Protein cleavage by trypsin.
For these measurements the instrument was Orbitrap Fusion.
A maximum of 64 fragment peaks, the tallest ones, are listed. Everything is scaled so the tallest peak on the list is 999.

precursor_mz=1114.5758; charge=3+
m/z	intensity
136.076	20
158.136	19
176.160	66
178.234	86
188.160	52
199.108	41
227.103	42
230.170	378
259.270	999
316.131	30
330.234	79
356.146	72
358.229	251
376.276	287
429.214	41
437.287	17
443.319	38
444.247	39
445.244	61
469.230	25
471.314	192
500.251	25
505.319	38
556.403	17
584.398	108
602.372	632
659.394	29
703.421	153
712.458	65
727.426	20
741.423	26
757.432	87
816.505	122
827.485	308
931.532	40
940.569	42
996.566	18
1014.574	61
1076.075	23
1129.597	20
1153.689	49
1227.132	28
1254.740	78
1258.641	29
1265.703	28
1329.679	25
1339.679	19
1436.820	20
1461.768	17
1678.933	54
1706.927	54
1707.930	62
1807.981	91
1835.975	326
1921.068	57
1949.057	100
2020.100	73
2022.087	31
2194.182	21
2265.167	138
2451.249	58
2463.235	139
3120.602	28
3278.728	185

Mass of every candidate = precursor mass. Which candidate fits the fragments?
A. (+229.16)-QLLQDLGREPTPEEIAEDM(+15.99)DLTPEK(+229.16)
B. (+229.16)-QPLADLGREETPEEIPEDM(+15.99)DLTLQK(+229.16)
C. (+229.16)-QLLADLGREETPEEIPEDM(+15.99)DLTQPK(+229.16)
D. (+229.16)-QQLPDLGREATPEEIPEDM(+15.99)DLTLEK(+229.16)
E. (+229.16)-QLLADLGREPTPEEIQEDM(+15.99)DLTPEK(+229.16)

Best fit: A
Matched b and y ions: 17 for A, 2 for B, 6 for C, 3 for D and 11 for E.

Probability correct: 0.99
Assignments: int PT (199.108) | int EP (227.103) | whole tag (230.170) | a1 (330.234) | int PEE (356.146) | b1 (358.229) | y1 (376.276) | a2 (443.319) | int PEEI (469.230) | b2 (471.314) | y2 (505.319) | a3 (556.403) | b3 (584.398) | y3 (602.372) | y4 (703.421) | b4 (712.458) | y5 (816.505) | b5 (827.485) | y6 (931.532) | b6 (940.569) | y7-CH4SO (1014.574) | y8-CH4SO (1129.597) | b8 (1153.689) | y9-CH4SO (1258.641) | b9-NH3 (1265.703) | y10-CH4SO (1329.679) | a13 (1678.933) | b13 (1706.927) | b13 M+1 (1707.930) | a14 (1807.981) | b14 (1835.975) | a15 (1921.068) | b15 (1949.057) | b16 (2020.100) | y20-CH4SO (2451.249)